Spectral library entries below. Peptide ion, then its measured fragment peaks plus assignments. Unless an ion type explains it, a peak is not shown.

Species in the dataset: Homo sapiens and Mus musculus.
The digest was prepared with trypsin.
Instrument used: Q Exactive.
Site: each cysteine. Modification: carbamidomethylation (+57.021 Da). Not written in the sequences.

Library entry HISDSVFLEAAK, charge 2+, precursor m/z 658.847
{110.071, 84.1} "immonium H"
{120.081, 18.7} "immonium F"
{129.102, 68.9} "y(1)-H2O"
{130.086, 13.4} "y(1)-NH3"
{147.113, 22.2} "y(1)"
{201.123, 6.5} "y(2)-NH3"
{218.149, 12.1} "y(2)"
{223.155, 100.0} "a(2)"
{251.149, 50.0} "b(2)"
{289.186, 16.2} "y(3)"
{418.225, 15.7} "y(4)"
{453.206, 7.1} "b(4)"
{639.306, 10.6} "b(6)"
{678.379, 6.9} "y(6)"
{786.380, 14.9} "b(7)"
{1028.507, 6.8} "b(9)"
{1066.538, 50.0} "y(10)"
{1179.629, 14.7} "y(11)"
Estimated probability: 99%

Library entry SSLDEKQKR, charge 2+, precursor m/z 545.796
{84.081, 27.8} "immonium K-NH3"
{86.097, 91.6} "immonium L/I"
{147.076, 21.5} "a(2)"
{175.071, 43.2} "b(2)"
{175.119, 58.5} "y(1)"
{201.122, 11.2} "int(SL)"
{270.144, 27.2} "b(3)-H2O"
{303.213, 19.2} "y(2)"
{344.708, 27.7} "y(5) 2+"
{402.222, 27.6} "y(6) 2+"
{403.183, 18.9} "b(4)"
{431.272, 24.0} "y(3)"
{458.762, 78.0} "y(7) 2+"
{502.278, 37.1} "y(8) 2+"
{536.788, 64.0} "prec-H2O 2+"
{559.369, 35.6} "y(4)"
{688.412, 42.9} "y(5)"
{803.433, 100.0} "y(6)"
{916.515, 38.1} "y(7)"
Estimated probability: 99%